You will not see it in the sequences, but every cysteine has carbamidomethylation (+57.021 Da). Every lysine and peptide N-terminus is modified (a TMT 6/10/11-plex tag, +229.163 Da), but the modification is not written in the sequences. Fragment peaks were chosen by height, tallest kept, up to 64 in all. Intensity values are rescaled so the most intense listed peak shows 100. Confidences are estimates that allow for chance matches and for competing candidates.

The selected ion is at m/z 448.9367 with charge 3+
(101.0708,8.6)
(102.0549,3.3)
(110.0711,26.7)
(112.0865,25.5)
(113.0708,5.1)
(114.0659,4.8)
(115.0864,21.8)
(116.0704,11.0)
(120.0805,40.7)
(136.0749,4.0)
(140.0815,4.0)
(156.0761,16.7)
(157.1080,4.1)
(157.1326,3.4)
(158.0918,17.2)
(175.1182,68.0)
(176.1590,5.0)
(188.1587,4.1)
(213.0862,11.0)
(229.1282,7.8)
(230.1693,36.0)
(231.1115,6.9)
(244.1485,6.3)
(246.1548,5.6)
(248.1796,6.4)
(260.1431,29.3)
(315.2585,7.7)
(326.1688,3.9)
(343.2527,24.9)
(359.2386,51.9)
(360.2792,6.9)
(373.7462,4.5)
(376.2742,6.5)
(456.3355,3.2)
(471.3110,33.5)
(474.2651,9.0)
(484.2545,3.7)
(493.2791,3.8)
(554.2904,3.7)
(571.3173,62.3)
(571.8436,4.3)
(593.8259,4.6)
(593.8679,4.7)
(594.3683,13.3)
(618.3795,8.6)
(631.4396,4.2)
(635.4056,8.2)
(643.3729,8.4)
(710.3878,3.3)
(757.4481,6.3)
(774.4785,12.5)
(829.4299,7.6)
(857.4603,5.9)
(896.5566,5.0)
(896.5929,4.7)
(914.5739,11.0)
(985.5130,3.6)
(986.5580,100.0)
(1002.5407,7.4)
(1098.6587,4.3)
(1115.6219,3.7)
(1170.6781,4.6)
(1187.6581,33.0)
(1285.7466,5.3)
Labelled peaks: 175.1182 = y(1), 246.1548 = y(2), 359.2386 = y(3), 474.2651 = y(4), 571.3173 = y(5), 1002.5407 = y(8), 343.2527 = b(1), 471.3110 = b(2), 618.3795 = b(3), 774.4785 = b(4), 986.5580 = b(6), 1170.6781 = b(8), 157.1080 = y(1)-H2O, 158.0918 = y(1)-NH3, 229.1282 = y(2)-NH3, 554.2904 = y(5)-NH3, 710.3878 = y(6)-NH3, 857.4603 = y(7)-NH3, 985.5130 = y(8)-NH3, 757.4481 = b(4)-NH3, 315.2585 = a(1), 213.0862 = int PD, 326.1688 = int PDI, 101.0708 = Imm-Q, 112.0865 = Imm-R-NH3, 120.0805 = Imm-F, 230.1693 = tag ion
Ranked matches:
* IQFRPDIAR | 0.99
Modified residues: only the fixed ones
Theoretical neutral mass: 1343.7877 Da
Explained intensity: 65%
Cleavages seen: 8 of 8
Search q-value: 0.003
Source protein: Dynein heavy chain, cytoplasmic (NEMVEDRAFT_v1g241316, A7RXA1)
Measured neutral mass: 1343.788 Da
Cleavage: one end was not made by the enzyme

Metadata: The specimen is from Nematostella vectensis. Recorded for this sample: material: decellularized mesoglea (extracellular matrix). Digestion enzyme: trypsin. Instrument = Q Exactive.